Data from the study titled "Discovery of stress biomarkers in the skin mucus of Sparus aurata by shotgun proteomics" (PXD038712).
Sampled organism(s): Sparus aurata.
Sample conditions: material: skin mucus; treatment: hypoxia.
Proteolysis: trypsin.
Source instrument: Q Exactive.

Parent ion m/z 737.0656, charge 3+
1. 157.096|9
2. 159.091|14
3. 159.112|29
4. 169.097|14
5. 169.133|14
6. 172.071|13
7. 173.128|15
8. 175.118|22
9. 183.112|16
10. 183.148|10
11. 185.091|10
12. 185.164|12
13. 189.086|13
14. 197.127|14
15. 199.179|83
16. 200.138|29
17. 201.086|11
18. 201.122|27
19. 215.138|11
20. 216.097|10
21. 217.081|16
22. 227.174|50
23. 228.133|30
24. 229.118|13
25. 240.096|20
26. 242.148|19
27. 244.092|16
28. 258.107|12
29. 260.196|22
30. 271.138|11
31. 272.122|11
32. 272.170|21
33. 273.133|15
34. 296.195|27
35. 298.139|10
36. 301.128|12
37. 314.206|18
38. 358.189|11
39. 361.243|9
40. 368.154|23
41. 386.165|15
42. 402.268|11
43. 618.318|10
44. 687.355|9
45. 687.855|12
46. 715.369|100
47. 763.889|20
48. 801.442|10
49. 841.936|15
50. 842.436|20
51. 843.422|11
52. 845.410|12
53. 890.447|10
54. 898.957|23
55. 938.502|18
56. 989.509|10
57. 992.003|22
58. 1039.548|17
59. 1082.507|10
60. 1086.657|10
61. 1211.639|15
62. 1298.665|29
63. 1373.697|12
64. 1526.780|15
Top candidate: ILSVNGVDLSTATHEQAAAALK
Est. probability: 99%
Calculated monoisotopic mass: 2208.1750 Da
Explained intensity: 41%
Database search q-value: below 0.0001
Taxon: Sparus aurata
Measured neutral mass: 2208.175 Da
Annotation:
1. 157.096|9 = n/a
2. 159.091|14 = n/a
3. 159.112|29 = n/a
4. 169.097|14 = n/a
5. 169.133|14 = n/a
6. 172.071|13 = n/a
7. 173.128|15 = n/a
8. 175.118|22 = n/a
9. 183.112|16 = n/a
10. 183.148|10 = n/a
11. 185.091|10 = n/a
12. 185.164|12 = n/a
13. 189.086|13 = n/a
14. 197.127|14 = n/a
15. 199.179|83 = a2
16. 200.138|29 = n/a
17. 201.086|11 = n/a
18. 201.122|27 = n/a
19. 215.138|11 = n/a
20. 216.097|10 = n/a
21. 217.081|16 = n/a
22. 227.174|50 = b2
23. 228.133|30 = n/a
24. 229.118|13 = n/a
25. 240.096|20 = n/a
26. 242.148|19 = n/a
27. 244.092|16 = n/a
28. 258.107|12 = n/a
29. 260.196|22 = y2
30. 271.138|11 = internal VNG
31. 272.122|11 = internal GVD
32. 272.170|21 = n/a
33. 273.133|15 = n/a
34. 296.195|27 = b3-H2O
35. 298.139|10 = n/a
36. 301.128|12 = n/a
37. 314.206|18 = b3
38. 358.189|11 = n/a
39. 361.243|9 = n/a
40. 368.154|23 = internal THE
41. 386.165|15 = internal NGVD
42. 402.268|11 = y4
43. 618.318|10 = n/a
44. 687.355|9 = n/a
45. 687.855|12 = n/a
46. 715.369|100 = n/a
47. 763.889|20 = y15 2+
48. 801.442|10 = y8
49. 841.936|15 = y17 2+
50. 842.436|20 = y17 2+ iso1
51. 843.422|11 = n/a
52. 845.410|12 = n/a
53. 890.447|10 = y18-NH3 2+
54. 898.957|23 = y18 2+
55. 938.502|18 = y9
56. 989.509|10 = n/a
57. 992.003|22 = y20 2+
58. 1039.548|17 = y10
59. 1082.507|10 = n/a
60. 1086.657|10 = n/a
61. 1211.639|15 = y12
62. 1298.665|29 = y13
63. 1373.697|12 = n/a
64. 1526.780|15 = y15